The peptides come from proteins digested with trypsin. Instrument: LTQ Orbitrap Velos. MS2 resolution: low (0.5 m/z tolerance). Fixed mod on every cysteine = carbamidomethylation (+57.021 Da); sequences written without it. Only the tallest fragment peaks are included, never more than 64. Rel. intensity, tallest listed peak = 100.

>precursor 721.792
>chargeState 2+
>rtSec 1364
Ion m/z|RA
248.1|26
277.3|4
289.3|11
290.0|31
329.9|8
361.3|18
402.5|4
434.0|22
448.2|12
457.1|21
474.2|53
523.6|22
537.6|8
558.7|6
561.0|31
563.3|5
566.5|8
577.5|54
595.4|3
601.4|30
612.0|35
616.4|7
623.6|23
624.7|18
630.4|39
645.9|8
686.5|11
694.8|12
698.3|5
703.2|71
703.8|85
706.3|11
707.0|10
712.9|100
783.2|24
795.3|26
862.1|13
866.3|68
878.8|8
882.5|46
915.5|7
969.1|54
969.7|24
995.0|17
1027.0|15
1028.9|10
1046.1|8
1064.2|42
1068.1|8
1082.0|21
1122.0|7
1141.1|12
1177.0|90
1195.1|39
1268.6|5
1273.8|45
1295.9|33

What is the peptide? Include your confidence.
[Gln->pyro-Glu]-QCSDSSAM[Oxidation]ESLTK
Posterior probability: 99%
Alternative assignments: -

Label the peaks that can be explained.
{"248.1": "y2", "361.3": "y3", "448.2": "y4", "457.1": "b4-NH3", "474.2": "b4", "561.0": "b5", "577.5": "y5", "706.3": "y6-H2O", "712.9": "precursor-H2O++", "795.3": "y7", "866.3": "b8", "882.5": "y8", "969.7": "y9", "1268.6": "a12"}

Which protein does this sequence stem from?
Stalled ribosome sensor GCN1 (GCN1, Q92616), residues 328 to 340.

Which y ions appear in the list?
y2, y3, y4, y5, y7, y8 and y9.

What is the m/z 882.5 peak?
At m/z 882.5 the ion is y8, which denotes the last 8 residues (SAMESLTK), charge 1+.